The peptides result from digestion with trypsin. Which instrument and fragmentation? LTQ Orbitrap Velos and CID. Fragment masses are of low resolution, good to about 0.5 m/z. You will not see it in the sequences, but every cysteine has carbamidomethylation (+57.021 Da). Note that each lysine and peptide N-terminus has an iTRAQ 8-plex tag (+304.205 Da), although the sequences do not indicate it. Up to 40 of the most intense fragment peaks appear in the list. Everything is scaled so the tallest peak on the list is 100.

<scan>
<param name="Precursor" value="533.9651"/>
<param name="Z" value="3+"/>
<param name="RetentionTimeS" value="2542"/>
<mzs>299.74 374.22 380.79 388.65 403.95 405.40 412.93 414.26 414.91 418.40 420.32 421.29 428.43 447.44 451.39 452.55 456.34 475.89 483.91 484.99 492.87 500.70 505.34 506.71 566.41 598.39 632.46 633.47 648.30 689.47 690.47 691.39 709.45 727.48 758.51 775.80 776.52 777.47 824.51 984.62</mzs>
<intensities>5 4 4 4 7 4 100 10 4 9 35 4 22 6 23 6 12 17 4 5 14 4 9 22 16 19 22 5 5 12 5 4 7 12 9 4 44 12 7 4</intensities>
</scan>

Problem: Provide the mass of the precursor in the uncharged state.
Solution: Using (m/z − 1.00728) × 3, the mass is 1598.873 Da.

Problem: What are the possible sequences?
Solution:
1. LDVGSPEM[Oxidation]K (0.99)

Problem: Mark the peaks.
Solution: 299.74 = y2 2+, 403.95 = y4-H2O 2+, 412.93 = y4 2+, 418.40 = b1, 428.43 = b6-H2O 2+, 447.44 = y5-H2O 2+, 451.39 = y1, 452.55 = y1 M+1, 456.34 = y5 2+, 475.89 = y6-H2O 2+, 484.99 = y6 2+, 492.87 = b7-H2O 2+, 505.34 = a2, 566.41 = b8-H2O 2+, 598.39 = y2, 632.46 = b3, 633.47 = b3 M+1, 689.47 = b4, 690.47 = b4 M+1, 709.45 = y3-H2O, 727.48 = y3, 758.51 = b5-H2O, 776.52 = b5, 777.47 = b5 M+1, 824.51 = y4, 984.62 = b7-H2O

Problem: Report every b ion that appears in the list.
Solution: b1, b3, b4 and b5.

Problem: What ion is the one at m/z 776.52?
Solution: The peak at m/z 776.52 is the ion b5, which here means the first 5 residues (LDVGS), charge 1+.

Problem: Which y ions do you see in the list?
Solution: y1, y2, y3, y4, y5 and y6.

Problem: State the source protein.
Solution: B-cell receptor-associated protein (Bcap31, A0A0G2JXK2, Rattus norvegicus), residues 202 to 210.